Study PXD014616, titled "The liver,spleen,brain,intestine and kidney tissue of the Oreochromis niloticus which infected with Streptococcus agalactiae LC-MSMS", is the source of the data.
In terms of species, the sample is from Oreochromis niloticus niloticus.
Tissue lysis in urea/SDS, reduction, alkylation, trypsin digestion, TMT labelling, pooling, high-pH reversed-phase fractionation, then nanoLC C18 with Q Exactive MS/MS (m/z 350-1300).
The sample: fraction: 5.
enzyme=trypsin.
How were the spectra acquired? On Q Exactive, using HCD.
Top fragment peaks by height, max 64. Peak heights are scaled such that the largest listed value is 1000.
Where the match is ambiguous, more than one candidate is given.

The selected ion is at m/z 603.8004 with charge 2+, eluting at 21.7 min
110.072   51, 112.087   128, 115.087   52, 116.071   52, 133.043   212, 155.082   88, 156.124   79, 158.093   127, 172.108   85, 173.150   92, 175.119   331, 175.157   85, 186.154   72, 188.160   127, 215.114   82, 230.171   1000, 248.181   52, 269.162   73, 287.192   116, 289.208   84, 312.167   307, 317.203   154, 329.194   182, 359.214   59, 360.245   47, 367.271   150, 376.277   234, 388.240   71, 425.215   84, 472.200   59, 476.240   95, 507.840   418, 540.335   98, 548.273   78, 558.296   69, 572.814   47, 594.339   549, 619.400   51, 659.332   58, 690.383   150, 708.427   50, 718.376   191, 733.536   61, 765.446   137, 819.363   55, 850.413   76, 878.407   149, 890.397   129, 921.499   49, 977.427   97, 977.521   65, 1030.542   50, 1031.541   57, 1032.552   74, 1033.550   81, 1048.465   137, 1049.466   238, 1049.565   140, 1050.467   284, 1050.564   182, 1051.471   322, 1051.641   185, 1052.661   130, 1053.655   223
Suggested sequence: (tmt)-SAC(cam)GIC(cam)PGR 0.99
Formula: C45[13C]4H84N15[15N]O15S2
Calculated monoisotopic mass: 1205.5848 Da
Mass error: +1.2 ppm
Share of listed intensity explained: 40%
Bonds covered: 6 of 8
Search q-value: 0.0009
Source protein: Large ribosomal subunit protein eL34 (RPL34, A0A669BY28)
Residues: 83-91
Protein's organism: Oreochromis niloticus
Residues the ladder does not order: G4-I5, P7-G8
Fragment assignments: R-NH3 immonium (112.087), C(cam) immonium (133.043), y1-NH3+ (158.093), y1+ (175.119), y2-NH3+ (215.114), cleaved tag (230.171), a1+ (289.208), y3-NH3+ (312.167), b1+ (317.203), y3+ (329.194), a2+ (360.245), b2+ (388.240), y4-NH3+ (472.200), b3+ (548.273), y6+ (659.332), a5+ (690.383), b5+ (718.376), y7+ (819.363), a6+ (850.413), b6+ (878.407), y8+ (890.397)